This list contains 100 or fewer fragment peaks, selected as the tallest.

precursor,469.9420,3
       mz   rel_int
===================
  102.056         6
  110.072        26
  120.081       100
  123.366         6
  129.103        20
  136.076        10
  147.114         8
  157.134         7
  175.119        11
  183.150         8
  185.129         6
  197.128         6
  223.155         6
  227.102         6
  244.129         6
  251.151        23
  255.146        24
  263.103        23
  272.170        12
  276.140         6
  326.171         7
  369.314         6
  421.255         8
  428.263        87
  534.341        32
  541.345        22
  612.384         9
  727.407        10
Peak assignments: immonium F (120.081), y4 (428.263), b5 (534.341), immonium H (110.072), y2-NH3 (255.146), b2 (251.151), int FD (263.103), y5 (541.345), y2 (272.170), y1 (175.119), y7 (727.407), y6 (612.384), b4 (421.255), int AL-CO (157.134), int VP (197.128), int AL (185.129), a2 (223.155)
Potential peptides: {"HLVALFDALGVPR": "99%"}
Calculated monoisotopic mass: 1406.8034 Da; Bonds covered: 9 of 12; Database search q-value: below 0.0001; Order not shown by the fragments: H1-L2, V3-A4, G10-V11

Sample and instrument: The sample derives from Paracoccus denitrificans PD1222. Sample details: strain: PD1222; material: cells; time: mid-exponential phase; extract: SDS lysate, tryptic peptides (SP3). Proteolysis: trypsin. Data were collected on Q Exactive.